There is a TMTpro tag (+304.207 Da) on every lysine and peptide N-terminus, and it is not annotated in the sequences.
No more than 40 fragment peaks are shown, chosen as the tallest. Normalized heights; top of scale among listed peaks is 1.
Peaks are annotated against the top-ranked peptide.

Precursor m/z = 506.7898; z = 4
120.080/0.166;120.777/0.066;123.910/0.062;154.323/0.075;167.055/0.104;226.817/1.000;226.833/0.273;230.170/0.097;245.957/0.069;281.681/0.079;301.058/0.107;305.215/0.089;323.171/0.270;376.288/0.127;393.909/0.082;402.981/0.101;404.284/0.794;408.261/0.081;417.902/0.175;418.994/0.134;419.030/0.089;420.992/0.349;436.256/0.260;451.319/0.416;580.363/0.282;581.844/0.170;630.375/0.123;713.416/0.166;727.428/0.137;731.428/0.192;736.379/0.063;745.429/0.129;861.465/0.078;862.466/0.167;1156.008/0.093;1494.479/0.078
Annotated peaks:
451.319: y1
580.363: y2
727.428: y3
581.844: y7^2
404.284: b1
630.375: b3
731.428: b4
862.466: b5
281.681: y2-H2O^2
713.416: b4-H2O
376.288: a1
323.171: int(PPQ)
436.256: int(PPQL)
120.080: Imm-F
305.215: whole tag
Rank 1: VPETMPPQLFEK, probability 99%
Molecular formula: C81[13C]14H152N16[15N]4O25S; Monoisotopic mass: 2023.1309 Da; Matched intensity: 51%; Cleavages seen: 7 of 11; Neutral mass: 2023.130 Da; Order not shown by the fragments: P2-E3, P6-L9

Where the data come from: Proteolysis: trypsin. MS used: Orbitrap Fusion Lumos.